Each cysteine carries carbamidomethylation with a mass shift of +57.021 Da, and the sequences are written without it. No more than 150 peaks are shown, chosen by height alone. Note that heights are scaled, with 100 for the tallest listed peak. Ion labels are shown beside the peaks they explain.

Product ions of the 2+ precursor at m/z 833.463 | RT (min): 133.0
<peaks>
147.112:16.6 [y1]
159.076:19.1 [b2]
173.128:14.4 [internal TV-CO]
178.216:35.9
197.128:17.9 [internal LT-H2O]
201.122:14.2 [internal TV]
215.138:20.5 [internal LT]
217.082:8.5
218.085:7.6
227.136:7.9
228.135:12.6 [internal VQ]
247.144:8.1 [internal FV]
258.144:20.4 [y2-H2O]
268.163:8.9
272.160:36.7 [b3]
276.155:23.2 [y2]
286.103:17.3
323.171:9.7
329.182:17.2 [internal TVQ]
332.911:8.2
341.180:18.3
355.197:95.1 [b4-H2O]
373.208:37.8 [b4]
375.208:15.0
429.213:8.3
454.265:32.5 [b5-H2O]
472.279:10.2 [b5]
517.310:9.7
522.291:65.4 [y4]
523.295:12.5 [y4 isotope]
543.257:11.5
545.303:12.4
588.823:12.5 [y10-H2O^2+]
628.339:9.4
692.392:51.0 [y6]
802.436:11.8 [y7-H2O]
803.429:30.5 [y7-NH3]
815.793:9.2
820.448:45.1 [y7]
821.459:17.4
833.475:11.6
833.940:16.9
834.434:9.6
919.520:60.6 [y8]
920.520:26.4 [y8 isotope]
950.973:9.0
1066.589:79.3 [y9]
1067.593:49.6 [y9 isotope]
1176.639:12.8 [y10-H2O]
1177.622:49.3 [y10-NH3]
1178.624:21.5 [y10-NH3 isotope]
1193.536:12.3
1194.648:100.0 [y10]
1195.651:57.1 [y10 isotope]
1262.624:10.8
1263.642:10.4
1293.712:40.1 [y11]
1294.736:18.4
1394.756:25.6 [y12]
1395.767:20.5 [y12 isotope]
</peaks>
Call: SALTVQFVQGIFVEK - 99%
PTMs: none
Elemental formula: C78H124N18O22
Bonds covered: 11 of 14
Neutral mass: 1664.911 Da
Order not fixed by the main ion series: S1-A2, G10-I11, F12-V13

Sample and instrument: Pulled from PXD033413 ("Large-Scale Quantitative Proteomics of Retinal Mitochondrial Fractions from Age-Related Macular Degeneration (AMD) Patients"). The sample derives from Homo sapiens. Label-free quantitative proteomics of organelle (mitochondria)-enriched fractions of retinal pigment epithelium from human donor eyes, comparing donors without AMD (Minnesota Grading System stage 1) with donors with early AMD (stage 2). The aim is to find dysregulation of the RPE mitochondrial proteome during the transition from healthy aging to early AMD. Sample conditions: material: retinal pigment epithelium, organelle-enriched fraction; clinical group: no AMD (Minnesota Grading System stage 1). Proteins were subjected to digestion with trypsin. The peptides were measured on Orbitrap Fusion Lumos.